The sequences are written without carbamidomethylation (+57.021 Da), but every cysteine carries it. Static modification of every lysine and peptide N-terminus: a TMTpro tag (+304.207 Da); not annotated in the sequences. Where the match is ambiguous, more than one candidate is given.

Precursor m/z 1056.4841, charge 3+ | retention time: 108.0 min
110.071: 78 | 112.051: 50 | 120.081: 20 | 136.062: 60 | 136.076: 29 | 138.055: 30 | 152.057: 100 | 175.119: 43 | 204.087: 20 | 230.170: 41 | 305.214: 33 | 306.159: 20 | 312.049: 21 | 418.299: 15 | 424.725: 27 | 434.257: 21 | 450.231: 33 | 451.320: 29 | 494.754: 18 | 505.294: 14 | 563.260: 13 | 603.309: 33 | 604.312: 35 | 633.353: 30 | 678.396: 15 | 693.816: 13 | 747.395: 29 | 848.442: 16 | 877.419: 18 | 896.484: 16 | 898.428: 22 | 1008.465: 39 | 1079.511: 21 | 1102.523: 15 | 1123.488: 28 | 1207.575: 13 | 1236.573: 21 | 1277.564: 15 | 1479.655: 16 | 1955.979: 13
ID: EAQNTCAM[Oxidation]LTTFNEIDMSNIQEMR
Confidence: firm
Other possibilities: none
Intensity explained: 34%
Taxon: Homo sapiens
Identified fragments:
  120.081 imm(F)
  175.119 y1+
  305.214 whole tag
  306.159 y2+
  434.257 b1+
  505.294 b2+
  563.260 y4+
  633.353 b3+
  747.395 b4+
  848.442 b5+
  877.419 y7+
  1008.465 b6+
  1079.511 b7+
  1123.488 y9+
  1236.573 y10+
  1479.655 y12+

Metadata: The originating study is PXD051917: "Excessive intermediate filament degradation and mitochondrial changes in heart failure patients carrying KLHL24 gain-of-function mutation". Organism: Homo sapiens. Proteolytic enzyme: trypsin. The mass spectrometer used was Orbitrap Exploris 480, with HCD as the fragmentation method.